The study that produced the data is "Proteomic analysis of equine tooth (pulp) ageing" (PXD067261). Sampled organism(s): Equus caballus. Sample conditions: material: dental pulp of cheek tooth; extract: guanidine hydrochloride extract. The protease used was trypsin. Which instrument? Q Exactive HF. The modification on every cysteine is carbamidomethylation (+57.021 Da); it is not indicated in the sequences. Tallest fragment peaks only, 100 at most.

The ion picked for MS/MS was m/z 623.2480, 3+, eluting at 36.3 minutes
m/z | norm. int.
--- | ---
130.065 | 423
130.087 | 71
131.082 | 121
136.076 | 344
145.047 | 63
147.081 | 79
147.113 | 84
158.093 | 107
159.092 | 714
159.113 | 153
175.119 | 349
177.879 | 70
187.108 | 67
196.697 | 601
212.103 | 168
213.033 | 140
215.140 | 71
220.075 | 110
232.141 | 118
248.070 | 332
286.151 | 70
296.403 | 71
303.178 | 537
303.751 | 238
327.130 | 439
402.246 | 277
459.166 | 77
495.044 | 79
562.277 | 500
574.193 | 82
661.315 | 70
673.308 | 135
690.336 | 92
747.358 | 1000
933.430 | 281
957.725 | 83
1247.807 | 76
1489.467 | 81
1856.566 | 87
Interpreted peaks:
- 158.093: y1-NH3
- 159.092: immonium W
- 175.119: y1
- 212.103: PN internal
- 220.075: a2
- 232.141: y2
- 248.070: b2
- 286.151: y3-NH3
- 303.178: y3
- 327.130: PND internal
- 402.246: y4
- 459.166: b4
- 562.277: y5
- 574.193: b5
- 673.308: y6-NH3
- 690.336: y6
- 747.358: y7
- 933.430: y8
Best candidate: SCPNDCSNWGQCVAGR - 99%
Modifications: only the fixed ones | Elemental formula: C72H110N26O27S3 | Calculated monoisotopic mass: 1866.7196 Da | Share of listed intensity explained: 64% | Bonds covered: 11 of 15 | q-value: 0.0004 | Protein: Tenascin (TNC, A0A3Q2HD92) | Location: 593-608 | Organism: Equus caballus | Residues whose order the peaks leave open: S1-C2, P3-N4, C6-N8